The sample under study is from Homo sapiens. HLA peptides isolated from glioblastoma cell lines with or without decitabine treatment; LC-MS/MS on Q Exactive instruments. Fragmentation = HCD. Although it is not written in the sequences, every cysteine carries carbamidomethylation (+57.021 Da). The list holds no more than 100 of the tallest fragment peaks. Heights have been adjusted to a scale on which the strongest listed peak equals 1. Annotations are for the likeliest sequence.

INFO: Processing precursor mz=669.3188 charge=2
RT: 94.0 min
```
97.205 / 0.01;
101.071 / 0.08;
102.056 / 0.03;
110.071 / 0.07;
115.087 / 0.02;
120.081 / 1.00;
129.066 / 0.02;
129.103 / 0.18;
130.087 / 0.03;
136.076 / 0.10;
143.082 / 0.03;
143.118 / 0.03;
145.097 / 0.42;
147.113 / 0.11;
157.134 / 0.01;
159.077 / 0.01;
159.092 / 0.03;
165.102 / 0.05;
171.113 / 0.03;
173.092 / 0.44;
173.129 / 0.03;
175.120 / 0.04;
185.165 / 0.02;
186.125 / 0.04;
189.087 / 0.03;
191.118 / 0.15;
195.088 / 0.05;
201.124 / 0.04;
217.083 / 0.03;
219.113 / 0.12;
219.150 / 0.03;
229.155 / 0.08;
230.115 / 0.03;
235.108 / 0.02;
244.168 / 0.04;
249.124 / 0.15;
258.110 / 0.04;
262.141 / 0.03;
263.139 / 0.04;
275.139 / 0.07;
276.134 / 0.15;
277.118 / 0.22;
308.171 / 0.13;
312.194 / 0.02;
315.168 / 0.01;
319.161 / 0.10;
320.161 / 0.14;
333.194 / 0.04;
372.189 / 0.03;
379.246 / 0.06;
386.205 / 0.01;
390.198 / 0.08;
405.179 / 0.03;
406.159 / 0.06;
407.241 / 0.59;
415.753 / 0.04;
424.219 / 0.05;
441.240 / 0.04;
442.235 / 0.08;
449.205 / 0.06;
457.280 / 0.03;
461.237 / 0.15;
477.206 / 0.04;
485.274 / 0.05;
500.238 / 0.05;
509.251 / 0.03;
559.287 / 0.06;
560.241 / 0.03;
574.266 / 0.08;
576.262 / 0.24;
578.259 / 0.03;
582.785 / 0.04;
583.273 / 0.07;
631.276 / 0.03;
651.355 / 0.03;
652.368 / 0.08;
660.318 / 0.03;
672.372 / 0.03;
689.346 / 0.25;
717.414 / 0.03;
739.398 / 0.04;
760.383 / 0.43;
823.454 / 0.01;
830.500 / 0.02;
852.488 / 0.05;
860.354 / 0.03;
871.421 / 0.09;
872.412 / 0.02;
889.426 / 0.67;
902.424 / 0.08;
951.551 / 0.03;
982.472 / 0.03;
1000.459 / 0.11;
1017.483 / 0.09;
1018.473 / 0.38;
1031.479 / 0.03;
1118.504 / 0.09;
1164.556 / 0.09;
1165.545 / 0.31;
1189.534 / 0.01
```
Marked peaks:
120.081: imm. F
889.426: y9
173.092: b2
760.383: y8
145.097: a2
1018.473: y10
1165.545: y11
689.346: y7
576.262: y6
277.118: internal-FQ(deam)
129.103: y1-H2O
461.237: y5
191.118: internal-AF-CO
249.124: internal-FQ(deam)-CO
320.161: b3
219.113: internal-AF
1000.459: y10-H2O
147.113: y1
319.161: y3
871.421: y9-H2O
390.198: y4
574.266: y11-H2O²⁺
101.071: internal-AG-CO
583.273: y11²⁺
449.205: b4
406.159: internal-FQ(deam)E
258.110: internal-DAA
102.056: imm. E
660.318: parent-H2O²⁺
631.276: b6-H2O
130.087: y1-NH3
372.189: y4-H2O
560.241: b5-H2O
143.082: internal-AA
262.141: y2
115.087: internal-AA-CO
129.066: internal-AG
Proposed sequence: TAFQ(deam)EALDAAGDK
Confidence: secure
PTMs: deamidation on Q4 | Elemental formula: C57H88N14O23 | Monoisotopic mass: 1336.6147 Da | Error: +6.3 ppm | Intensity explained: 66% | Bonds covered: 11 of 12 | Protein: Thioredoxin (TXN, P10599) | Precursor neutral mass: 1336.623 Da